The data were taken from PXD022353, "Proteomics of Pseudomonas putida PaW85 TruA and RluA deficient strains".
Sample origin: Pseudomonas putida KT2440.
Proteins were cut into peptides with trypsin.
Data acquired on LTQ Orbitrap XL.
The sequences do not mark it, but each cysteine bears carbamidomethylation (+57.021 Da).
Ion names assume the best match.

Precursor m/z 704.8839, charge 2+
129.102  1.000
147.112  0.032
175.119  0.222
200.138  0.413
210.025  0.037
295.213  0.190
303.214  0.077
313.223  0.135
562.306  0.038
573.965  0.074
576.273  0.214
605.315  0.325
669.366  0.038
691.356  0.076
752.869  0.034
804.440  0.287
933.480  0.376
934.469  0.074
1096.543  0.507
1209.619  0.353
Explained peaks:
  1096.543 y8
  200.138 b2
  933.480 y7
  1209.619 y9
  605.315 y9^2
  804.440 y6
  175.119 y1
  295.213 b3-H2O
  313.223 b3
  303.214 y2
  691.356 y5
  669.366 y10^2
  562.306 y4
Peptide: AKLYELEMQKR
Posterior probability: 0.99
Other possibilities: none
Modified residues: none | Theoretical neutral mass: 1407.7544 Da | Share of listed intensity explained: 67% | Source protein: Peptide chain release factor 2 (prfB, A0A140FW22) | Residues: 292-302 | Taxon: Pseudomonas putida | Measured neutral mass: 1407.753 Da | Residues whose order the peaks leave open: M8-Q9